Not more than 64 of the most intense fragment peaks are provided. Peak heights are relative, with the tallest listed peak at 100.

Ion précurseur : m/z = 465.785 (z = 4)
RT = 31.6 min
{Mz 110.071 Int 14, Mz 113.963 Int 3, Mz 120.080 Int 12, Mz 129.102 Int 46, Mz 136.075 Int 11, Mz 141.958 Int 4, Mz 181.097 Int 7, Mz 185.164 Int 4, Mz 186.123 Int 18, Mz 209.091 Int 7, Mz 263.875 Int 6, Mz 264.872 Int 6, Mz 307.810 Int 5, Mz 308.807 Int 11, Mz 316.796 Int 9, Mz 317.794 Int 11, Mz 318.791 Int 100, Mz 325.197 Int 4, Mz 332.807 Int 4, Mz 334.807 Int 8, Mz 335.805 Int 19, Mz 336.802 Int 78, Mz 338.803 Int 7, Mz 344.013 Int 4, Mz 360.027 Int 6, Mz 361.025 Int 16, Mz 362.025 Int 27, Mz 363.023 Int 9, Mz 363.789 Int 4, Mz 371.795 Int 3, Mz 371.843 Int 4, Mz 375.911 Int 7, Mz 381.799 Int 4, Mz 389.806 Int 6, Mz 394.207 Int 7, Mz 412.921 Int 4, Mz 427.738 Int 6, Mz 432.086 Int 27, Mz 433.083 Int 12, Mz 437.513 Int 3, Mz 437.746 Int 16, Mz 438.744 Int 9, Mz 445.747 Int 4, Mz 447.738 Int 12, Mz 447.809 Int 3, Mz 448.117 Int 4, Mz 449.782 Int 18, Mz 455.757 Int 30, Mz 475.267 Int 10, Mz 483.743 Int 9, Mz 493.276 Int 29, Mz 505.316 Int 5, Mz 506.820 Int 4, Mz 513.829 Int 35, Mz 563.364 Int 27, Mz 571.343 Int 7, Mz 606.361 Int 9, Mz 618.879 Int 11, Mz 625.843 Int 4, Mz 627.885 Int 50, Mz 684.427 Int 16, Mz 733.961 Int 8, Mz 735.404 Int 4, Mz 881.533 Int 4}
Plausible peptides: {"[-17.0265]-QPGKVIEVKAKRRTGPL": 0.90}
Modifications: cyclisation to pyroglutamate on the N-terminus | Chemical formula: C83H146N26O22 | Theoretical neutral mass: 1859.1105 Da | Precursor neutral mass: 1859.111 Da | Residues whose order the peaks leave open: Q1-P2, G3-K4, A10-L17
Annotated peaks: 627.885: y11^2, 513.829: y9^2, 493.276: b5, 563.364: y10^2, 449.782: y8^2, 684.427: y12^2, 618.879: y11-18^2, 475.267: b5-18, 606.361: b6, 733.961: y13^2, 394.207: b4, 375.911: y10^3, 209.091: b2, 181.097: a2, 505.316: y9-17^2, 735.404: b7, 881.533: y8-17

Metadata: Sample source (organism): Homo sapiens. Sample conditions: material: tumor tissue; clinical group: clear cell renal cell carcinoma; extract: HLA class II peptides (Tü39 and L243 immunoprecipitation). Digestion protocol: none (no protease). Which instrument and fragmentation? LTQ Orbitrap and HCD.